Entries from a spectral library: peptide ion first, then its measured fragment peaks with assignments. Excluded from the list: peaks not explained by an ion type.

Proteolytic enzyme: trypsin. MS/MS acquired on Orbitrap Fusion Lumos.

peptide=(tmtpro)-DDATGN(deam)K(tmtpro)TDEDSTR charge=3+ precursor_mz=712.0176
363.198   100 y3
420.243   26 b1
478.225   22 y4
535.269   49 b2
606.305   9 b3
607.267   86 y5
628.328   43 y8²⁺
628.826   45 y8²⁺ iso1
656.354   8 b7²⁺
706.348   23 parent-NH3³⁺
800.392   39 y12²⁺
800.893   44 y12²⁺ iso1
857.905   19 y13²⁺
879.398   36 b6
886.429   21 b11²⁺
886.930   30 b11²⁺ iso1
Confidence in the match: 98%

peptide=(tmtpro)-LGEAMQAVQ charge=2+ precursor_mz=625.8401
147.076   20 y1
246.144   10 y2
260.106   7 internal MQ
305.214   5 intact tag
331.143   2 internal AMQ
390.304   3 a1
418.298   9 b1
475.319   3 b2
576.365   3 a3
604.361   31 b3
647.403   5 a4
657.387   3 b4-H2O
675.398   100 b4
778.443   4 a5
788.427   2 b5-H2O
806.438   42 b5
906.502   3 a6
934.496   23 b6
977.538   1 a7
1005.531   15 b7
1104.599   3 b8
Confidence in the match: 99%

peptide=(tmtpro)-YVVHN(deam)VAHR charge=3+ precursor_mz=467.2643
110.071   100 imm. H
175.119   59 y1
253.094   15 internal HN(deam)
305.215   23 intact tag
367.689   35 y6²⁺
383.217   17 y3
459.753   20 b5²⁺
482.284   35 y4
567.345   81 b2
597.310   82 y5
666.415   70 b3
734.371   54 y6
Confidence in the match: 99%

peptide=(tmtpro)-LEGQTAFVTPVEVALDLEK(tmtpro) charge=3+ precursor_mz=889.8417
326.171   78 internal PVE
425.240   22 internal PVEV
451.319   93 y1
496.276   28 internal PVEVA
580.364   100 y2
693.446   57 y3
732.422   21 b4
808.471   63 y4
833.473   30 b5
904.504   79 b6
921.554   45 y5
992.591   50 y6
1051.575   79 b7
1150.646   52 b8
1233.678   27 b9-H2O
1251.685   99 b9
Confidence in the match: 99%

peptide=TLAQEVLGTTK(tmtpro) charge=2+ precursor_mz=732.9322
187.144   14 a2
200.102   12 internal AQ
215.138   21 b2
258.108   15 internal QE
286.175   9 b3
305.215   8 intact tag
313.187   6 internal LAQ
329.145   20 internal AQE
357.176   10 internal QEV
414.234   7 b4
428.215   9 internal AQEV
442.228   5 internal LAQE
451.319   36 y1
525.265   9 b5-H2O
543.276   17 b5
552.366   32 y2
624.331   8 b6-H2O
642.343   7 b6
653.414   27 y3
692.424   20 y4-H2O
710.435   100 y4
805.514   10 y5-H2O
823.519   77 y5
922.585   23 y6
1051.631   12 y7
Confidence in the match: 99%